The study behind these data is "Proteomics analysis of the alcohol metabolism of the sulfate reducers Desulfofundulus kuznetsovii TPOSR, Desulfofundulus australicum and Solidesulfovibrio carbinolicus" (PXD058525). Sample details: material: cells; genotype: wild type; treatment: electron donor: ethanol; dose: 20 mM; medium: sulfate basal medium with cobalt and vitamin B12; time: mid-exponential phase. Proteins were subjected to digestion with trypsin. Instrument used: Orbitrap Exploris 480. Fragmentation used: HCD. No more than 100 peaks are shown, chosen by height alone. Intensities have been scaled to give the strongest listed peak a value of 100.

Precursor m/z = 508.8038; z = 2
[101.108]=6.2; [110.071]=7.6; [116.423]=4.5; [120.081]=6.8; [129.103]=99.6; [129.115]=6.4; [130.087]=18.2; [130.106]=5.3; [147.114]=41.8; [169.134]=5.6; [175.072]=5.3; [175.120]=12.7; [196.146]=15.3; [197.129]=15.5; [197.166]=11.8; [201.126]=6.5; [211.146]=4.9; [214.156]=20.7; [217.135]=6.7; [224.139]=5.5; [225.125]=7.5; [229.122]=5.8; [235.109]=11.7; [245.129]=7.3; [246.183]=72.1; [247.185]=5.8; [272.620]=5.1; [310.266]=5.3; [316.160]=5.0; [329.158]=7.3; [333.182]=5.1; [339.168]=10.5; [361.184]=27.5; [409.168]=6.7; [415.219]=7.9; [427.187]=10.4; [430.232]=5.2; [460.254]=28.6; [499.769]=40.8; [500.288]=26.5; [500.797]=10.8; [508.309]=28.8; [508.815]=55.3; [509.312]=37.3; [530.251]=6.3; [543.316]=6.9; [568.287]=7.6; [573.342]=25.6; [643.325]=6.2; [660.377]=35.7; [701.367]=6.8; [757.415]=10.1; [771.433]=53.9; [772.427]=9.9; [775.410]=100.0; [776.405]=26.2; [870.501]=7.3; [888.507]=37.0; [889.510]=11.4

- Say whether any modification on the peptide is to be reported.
  Negative.

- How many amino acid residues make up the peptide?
  9 residues.

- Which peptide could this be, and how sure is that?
  KLDSVIDVK
Match confidence: highly likely

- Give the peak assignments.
  101.108  a1
129.103  y1-H2O
130.087  y1-NH3
130.106  y1-H2O M+1
147.114  y1
201.126  internal-LD-CO
229.122  internal-LD
246.183  y2
247.185  y2 M+1
415.219  internal-LDSV
500.288  parent-NH3^2
543.316  b5
757.415  y7-H2O
771.433  b7
870.501  b8
888.507  y8
889.510  y8 M+1

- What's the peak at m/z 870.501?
  The peak at m/z 870.501 is assigned to b8, which represents the first 8 residues (KLDSVIDV), charge 1+.

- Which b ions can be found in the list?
  b5, b7 and b8.

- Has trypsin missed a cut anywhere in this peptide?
  Yes; the enzyme missed 1, after K1.

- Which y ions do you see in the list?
  y1, y2 and y8.